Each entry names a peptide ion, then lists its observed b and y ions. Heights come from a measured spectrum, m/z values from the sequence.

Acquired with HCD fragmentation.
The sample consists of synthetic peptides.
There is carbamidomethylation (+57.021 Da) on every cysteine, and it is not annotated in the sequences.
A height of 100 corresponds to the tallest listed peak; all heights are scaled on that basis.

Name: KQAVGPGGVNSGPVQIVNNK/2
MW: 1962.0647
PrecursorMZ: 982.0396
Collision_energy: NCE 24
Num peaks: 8
375.199 100 y3
427.266 100 b4
474.267 50 y4
917.992 50 y19^2
1479.791 50 y15
1489.812 50 b16
1536.813 100 y16
1588.881 50 b17

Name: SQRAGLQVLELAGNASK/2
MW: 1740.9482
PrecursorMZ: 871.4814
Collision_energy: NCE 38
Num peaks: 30
147.113 33 y1
216.098 11 b2
234.145 60 y2
305.182 32 y3
372.199 16 b3
419.225 12 y4
420.738 32 b8^2
443.236 2 b4
476.246 35 y5
477.280 16 b9^2
500.258 7 b5
541.801 25 b10^2
547.283 18 y6
598.343 7 b11^2
613.342 14 b6
660.367 13 y7
741.400 34 b7
754.913 2 b15^2
789.410 7 y8
798.429 3 b16^2
840.469 49 b8
902.494 7 y9
953.553 28 b9
1082.595 100 b10
1195.679 18 b11
1266.716 19 b12
1323.738 13 b13
1437.781 14 b14
1508.818 3 b15
1595.850 3 b16

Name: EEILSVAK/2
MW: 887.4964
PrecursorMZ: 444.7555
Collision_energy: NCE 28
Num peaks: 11
147.113 10 y1
218.150 28 y2
259.092 15 b2
259.171 2 y5^2
315.713 11 y6^2
317.218 15 y3
372.177 2 b3
404.250 100 y4
517.334 89 y5
630.419 46 y6
759.461 3 y7

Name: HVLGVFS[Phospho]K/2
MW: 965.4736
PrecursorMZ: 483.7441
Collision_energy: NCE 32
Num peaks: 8
147.113 16 y1
237.135 100 b2
314.111 1 y2
350.219 10 b3
407.240 18 b4
506.309 31 b5
653.377 8 b6
730.354 4 y6

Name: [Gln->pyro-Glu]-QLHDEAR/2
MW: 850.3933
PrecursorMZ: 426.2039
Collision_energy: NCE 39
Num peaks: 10
175.119 55 y1
225.123 5 b2
246.156 32 y2
314.146 55 y5^2
362.182 18 b3
375.199 54 y3
477.209 13 b4
490.226 100 y4
606.252 4 b5
627.284 18 y5

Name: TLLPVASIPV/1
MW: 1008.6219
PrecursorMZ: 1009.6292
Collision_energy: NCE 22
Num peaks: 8
215.139 4 y2
328.223 2 y3
415.255 1 y4
486.292 4 y5
524.344 6 b5
595.381 20 b6
682.413 51 y7
795.497 100 y8

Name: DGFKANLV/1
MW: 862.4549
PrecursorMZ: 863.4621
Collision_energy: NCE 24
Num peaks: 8
320.124 7 b3
448.219 15 b4
519.256 37 b5
544.345 14 y5
633.299 35 b6
691.414 4 y6
746.383 100 b7
748.435 26 y7